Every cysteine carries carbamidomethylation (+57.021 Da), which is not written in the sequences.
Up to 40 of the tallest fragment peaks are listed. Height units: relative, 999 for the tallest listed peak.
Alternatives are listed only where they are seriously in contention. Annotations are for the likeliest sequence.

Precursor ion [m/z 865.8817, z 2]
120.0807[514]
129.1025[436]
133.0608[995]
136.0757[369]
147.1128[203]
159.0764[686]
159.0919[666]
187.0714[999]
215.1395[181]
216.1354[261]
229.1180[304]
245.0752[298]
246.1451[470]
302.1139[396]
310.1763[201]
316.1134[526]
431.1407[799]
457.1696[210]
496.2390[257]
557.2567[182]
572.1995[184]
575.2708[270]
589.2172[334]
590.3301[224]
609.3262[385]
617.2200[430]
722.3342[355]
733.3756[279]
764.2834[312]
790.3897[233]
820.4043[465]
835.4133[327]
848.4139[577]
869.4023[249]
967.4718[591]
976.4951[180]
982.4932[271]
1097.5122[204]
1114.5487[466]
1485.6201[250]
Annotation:
m/z 133.0608: y1
m/z 246.1451: y2
m/z 733.3756: y6
m/z 820.4043: y7
m/z 967.4718: y8
m/z 1114.5487: y9
m/z 187.0714: b2
m/z 316.1134: b3
m/z 431.1407: b4
m/z 617.2200: b5
m/z 764.2834: b6
m/z 1485.6201: b12
m/z 229.1180: y2-NH3
m/z 1097.5122: y9-NH3
m/z 159.0764: a2
m/z 216.1354: SK internal
m/z 245.0752: ED internal
m/z 302.1139: DW internal
m/z 120.0807: Imm-F
m/z 159.0919: Imm-W
Suggested sequence: DAEDWFFSKTEELN
Match confidence: 99%
Modified residues: none
Precursor error: +1.0 ppm
Intensity explained: 64%
Cleavages seen: 9 of 13
Source protein: Keratin, type I cytoskeletal 17 (KRT17, Q04695)
Residues: 270-283
Neutral mass: 1729.749 Da
Peptide ends: one end was not made by the enzyme
Order taken from the database: D1-A2, K9-E12

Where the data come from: The biological source of the sample is Homo sapiens. Protease for the digest: trypsin. MS/MS acquired on Q Exactive HF.